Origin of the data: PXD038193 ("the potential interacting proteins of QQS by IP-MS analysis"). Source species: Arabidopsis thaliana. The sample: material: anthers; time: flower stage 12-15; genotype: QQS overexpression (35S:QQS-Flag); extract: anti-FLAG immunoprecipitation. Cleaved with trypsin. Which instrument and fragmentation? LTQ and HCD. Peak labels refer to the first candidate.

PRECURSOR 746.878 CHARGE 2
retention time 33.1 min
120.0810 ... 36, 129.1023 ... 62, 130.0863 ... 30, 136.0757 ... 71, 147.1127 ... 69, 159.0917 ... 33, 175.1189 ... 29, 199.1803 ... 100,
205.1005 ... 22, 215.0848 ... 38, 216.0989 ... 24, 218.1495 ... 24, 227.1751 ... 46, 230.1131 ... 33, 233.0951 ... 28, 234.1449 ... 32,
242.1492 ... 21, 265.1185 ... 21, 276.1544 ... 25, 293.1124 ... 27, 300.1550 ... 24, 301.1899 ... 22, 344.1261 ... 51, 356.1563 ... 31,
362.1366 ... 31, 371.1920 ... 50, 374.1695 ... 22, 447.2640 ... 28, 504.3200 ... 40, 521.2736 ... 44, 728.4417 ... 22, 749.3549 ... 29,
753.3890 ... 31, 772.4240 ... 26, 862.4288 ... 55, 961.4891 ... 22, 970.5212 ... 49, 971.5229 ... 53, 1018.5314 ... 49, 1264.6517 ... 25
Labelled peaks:
y1 +K	147.1127
y4 +PNY	521.2736
y6 +NN	749.3549
y7 +L	862.4288
y9 +GV	1018.5314
b2 +MT	233.0951
b3 +E	362.1366
y1-H2O	129.1023
y1-NH3	130.0863
b2-H2O	215.0848
b3-H2O	344.1261
a2	205.1005
int ELG	300.1550
Y immonium	136.0757
Hits: {"MTELGVLNNPNYK": 0.99}
Modifications: none | Theoretical neutral mass: 1491.7392 Da | Explained intensity: 41% | Bond coverage: 7 of 12 | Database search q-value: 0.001 | Order taken from the database: M1-T2, G5-V6, P10-Y12